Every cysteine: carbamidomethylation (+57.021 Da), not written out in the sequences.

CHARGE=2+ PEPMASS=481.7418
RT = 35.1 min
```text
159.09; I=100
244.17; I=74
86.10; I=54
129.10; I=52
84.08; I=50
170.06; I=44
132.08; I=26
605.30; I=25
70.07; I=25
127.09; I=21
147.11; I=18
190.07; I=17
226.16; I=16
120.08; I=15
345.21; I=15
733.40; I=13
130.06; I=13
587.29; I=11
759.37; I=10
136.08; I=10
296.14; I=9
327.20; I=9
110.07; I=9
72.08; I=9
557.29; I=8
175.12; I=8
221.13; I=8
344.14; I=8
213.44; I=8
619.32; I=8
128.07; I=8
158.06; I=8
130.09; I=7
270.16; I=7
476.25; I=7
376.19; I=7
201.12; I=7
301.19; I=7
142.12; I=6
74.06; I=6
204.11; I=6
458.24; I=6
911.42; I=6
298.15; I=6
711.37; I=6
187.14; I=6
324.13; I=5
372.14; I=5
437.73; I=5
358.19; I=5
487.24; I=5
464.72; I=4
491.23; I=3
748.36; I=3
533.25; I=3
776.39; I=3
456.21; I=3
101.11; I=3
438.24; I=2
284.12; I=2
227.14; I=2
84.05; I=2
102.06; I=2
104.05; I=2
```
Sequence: WK[+43.0058]EMTPK 85% or [+43.0058]-WKEMTPK 5%
The doubt is over which residue is modified.
Calculated monoisotopic mass: 961.4691 Da
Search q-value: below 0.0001
Species: Dreissena polymorpha
Precursor neutral mass: 961.469 Da
Peak identities for the leading candidate: 147.11: y1 | 244.17: y2 | 345.21: y3 | 476.25: y4 | 605.30: y5 | 776.39: y6 | 358.19: b2 | 129.10: y1-H2O | 130.09: y1-NH3 | 226.16: y2-H2O | 227.14: y2-NH3 | 327.20: y3-H2O | 458.24: y4-H2O | 587.29: y5-H2O | 759.37: y6-NH3 | 70.07: imm(P) | 74.06: imm(T) | 84.05: imm(E-H2O) | 84.08: imm(K-NH3) | 101.11: imm(K) | 102.06: imm(E) | 104.05: imm(M) | 159.09: imm(W)

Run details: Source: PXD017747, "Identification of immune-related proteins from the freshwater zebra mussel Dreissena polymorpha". Sample organism: Dreissena polymorpha. The proteins underwent trypsin digestion. MS used: Q Exactive HF.